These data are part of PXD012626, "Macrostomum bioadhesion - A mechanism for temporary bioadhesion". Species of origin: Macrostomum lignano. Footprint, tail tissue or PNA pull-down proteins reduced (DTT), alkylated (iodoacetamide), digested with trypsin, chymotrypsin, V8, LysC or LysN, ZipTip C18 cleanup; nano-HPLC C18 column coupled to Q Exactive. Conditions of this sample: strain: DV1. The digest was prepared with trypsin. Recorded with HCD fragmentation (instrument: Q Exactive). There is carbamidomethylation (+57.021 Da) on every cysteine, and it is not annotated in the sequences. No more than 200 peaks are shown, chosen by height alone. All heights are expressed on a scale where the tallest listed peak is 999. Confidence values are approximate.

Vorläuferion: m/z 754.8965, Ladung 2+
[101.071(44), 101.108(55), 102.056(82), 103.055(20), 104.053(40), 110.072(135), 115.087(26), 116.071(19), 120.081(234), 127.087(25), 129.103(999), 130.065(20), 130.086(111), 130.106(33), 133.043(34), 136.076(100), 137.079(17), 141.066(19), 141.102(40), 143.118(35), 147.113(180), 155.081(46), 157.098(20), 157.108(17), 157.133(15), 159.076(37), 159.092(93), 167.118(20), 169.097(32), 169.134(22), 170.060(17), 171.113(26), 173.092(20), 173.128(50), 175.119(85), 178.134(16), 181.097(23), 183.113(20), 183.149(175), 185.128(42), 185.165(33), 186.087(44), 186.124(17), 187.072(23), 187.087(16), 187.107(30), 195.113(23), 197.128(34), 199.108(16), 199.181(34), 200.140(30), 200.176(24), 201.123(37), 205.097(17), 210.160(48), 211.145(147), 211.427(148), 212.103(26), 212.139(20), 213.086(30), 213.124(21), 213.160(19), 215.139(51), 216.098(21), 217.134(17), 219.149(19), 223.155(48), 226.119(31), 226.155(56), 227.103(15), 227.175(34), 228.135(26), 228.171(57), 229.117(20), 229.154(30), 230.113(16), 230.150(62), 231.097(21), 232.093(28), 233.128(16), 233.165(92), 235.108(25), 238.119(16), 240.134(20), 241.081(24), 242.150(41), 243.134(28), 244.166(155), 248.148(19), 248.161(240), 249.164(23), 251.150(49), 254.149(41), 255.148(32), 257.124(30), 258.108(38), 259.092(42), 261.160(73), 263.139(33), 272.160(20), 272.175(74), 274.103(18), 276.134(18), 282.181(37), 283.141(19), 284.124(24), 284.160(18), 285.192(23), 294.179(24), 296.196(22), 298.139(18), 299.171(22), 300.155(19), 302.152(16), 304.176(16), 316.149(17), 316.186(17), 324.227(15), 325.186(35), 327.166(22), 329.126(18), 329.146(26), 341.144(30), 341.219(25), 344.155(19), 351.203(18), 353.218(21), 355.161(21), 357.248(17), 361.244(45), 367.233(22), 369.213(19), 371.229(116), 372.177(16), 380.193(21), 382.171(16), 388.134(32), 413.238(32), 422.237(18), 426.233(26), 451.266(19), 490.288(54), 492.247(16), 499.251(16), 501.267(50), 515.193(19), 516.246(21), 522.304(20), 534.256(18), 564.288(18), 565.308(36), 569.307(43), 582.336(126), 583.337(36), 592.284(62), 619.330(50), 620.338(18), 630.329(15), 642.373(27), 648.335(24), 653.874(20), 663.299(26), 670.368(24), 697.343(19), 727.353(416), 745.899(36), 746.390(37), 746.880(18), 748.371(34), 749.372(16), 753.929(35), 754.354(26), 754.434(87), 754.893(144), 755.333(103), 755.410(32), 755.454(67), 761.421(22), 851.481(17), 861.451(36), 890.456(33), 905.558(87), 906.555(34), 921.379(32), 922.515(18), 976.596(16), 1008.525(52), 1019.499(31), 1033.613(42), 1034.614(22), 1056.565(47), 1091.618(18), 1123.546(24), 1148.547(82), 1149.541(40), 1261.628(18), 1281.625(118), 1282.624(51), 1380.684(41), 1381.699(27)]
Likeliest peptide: KVGTDFLEEEITK
Confidence: 0.99
Mods: none; Molecular formula: C67H109N15O24; Precursor mass error: +1.0 ppm; Bonds covered: 12 of 12; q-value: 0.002; Neutral mass: 1507.778 Da; Peptide ends: one end was not made by the enzyme; Stretches of unproven order: none
Labelled peaks: a1+ (101.108), immonium E (102.056), immonium F (120.081), y1-H2O+ (129.103), y1-NH3+ (130.086), y1-H2O+ isotope (130.106), y1+ (147.113), a2+ (200.176), b2-H2O+ (210.160), b2-NH3+ (211.145), b2+ (228.171), y2-H2O+ (230.150), y2+ (248.161), y2+ isotope (249.164), int. GTD (274.103), b3+ (285.192), y3+ (361.244), b4-NH3+ (369.213), int. LEE (372.177), int. EEE (388.134), y4+ (490.288), b5+ (501.267), y5+ (619.330), a6+ (620.338), b6-H2O+ (630.329), b6+ (648.335), prec-NH3++ (746.390), y6+ (748.371), y6+ isotope (749.372), prec++ (754.893), b7+ (761.421), y7+ (861.451), b8+ (890.456), y8+ (1008.525), b9+ (1019.499), y9+ (1123.546), b10+ (1148.547), b10+ isotope (1149.541), b11+ (1261.628), y11+ (1281.625), y11+ isotope (1282.624), y12+ (1380.684), y12+ isotope (1381.699)